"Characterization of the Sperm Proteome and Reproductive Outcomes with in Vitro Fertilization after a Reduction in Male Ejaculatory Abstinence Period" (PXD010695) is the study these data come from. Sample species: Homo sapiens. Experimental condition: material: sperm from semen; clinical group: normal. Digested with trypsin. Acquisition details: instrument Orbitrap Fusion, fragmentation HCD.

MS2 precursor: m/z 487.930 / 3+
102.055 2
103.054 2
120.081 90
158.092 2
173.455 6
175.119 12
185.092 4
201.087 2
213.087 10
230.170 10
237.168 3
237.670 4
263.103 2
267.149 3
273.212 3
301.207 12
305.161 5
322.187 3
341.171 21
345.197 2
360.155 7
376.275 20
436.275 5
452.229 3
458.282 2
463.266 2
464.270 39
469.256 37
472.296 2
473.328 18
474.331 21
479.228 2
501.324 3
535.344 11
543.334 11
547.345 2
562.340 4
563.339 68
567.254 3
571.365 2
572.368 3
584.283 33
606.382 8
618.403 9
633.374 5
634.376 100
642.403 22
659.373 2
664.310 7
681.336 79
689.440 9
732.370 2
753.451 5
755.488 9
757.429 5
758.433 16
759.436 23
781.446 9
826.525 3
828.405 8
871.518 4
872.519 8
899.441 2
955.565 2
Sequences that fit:
  (tmt)-AYVAFPDFFR (99%)
PTMs: a TMT 6/10/11-plex tag on the N-terminus
Elemental formula: C70[13C]4H101N14[15N]O16
Matched intensity: 72%
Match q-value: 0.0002
Explained peaks:
120.081 → imm(F)
158.092 → y1-NH3
175.119 → y1
185.092 → internal-PD-CO
213.087 → internal-PD
230.170 → intact tag
263.103 → internal-DF
273.212 → a1
301.207 → b1
305.161 → y2-NH3
322.187 → y2
341.171 → y5^2+
360.155 → internal-FPD
436.275 → a2
452.229 → y3-NH3
464.270 → b2
469.256 → y3
535.344 → a3
563.339 → b3
567.254 → y4-NH3
584.283 → y4
606.382 → a4
634.376 → b4
664.310 → y5-NH3
681.336 → y5
753.451 → a5
781.446 → b5
828.405 → y6
899.441 → y7